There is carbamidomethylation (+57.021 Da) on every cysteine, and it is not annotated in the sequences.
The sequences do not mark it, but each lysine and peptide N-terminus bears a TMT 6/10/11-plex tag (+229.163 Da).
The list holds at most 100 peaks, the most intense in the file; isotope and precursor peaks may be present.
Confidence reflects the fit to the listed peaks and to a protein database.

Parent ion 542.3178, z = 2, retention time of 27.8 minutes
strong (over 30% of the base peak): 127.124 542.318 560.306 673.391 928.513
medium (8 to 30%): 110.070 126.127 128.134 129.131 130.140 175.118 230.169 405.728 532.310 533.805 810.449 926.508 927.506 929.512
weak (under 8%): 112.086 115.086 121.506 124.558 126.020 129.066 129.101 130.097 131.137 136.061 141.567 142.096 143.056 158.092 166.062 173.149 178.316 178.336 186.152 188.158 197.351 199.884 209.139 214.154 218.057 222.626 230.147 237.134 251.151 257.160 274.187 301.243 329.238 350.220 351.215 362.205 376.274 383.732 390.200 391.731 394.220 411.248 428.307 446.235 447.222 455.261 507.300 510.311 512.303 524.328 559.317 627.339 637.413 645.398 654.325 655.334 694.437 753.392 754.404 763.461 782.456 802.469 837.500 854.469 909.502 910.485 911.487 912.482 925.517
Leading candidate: CGIIHVR [confident]
Modified residues: only the fixed ones; Formula: C44[13C]4H83N14[15N]O11S; Calculated mass: 1082.6222 Da; Mass error: -1.0 ppm; Explained intensity: 73%; Bonds covered: 6 of 6; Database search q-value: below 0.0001; Source protein: Serrate RNA effector molecule homolog (SRRT, Q9BXP5); Order taken from the database: none
Fragment assignments: 110.07: H immonium, 112.09: R-NH3 immonium, 126.13: tag reporter, 127.12: tag reporter, 128.13: tag reporter, 129.13: tag reporter, 130.14: tag reporter, 131.14: tag reporter, 158.09: y1-NH3, 175.12: y1, 209.14: internal-HV-CO, 230.17: intact tag, 237.13: internal-HV, 251.15: internal-IH, 257.16: y2-NH3, 274.19: y2, 350.22: internal-IHV, 362.21: a1, 390.20: b1, 394.22: y3-NH3, 405.73: b5++, 411.25: y3, 447.22: b2, 455.26: b6++, 507.30: y4-NH3, 524.33: y4, 532.31: a3, 533.81: prec-NH3++, 542.32: prec++, 560.31: b3, 637.41: y5, 645.40: a4, 673.39: b4, 694.44: y6, 782.46: a5, 810.45: b5

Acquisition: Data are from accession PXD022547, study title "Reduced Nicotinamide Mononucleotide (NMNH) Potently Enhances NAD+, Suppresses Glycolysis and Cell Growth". Sample organism: Homo sapiens. Sample details: material: cultured cells. Proteolysis was carried out with trypsin. Tandem mass spectra were obtained on Orbitrap Fusion Lumos by means of HCD fragmentation.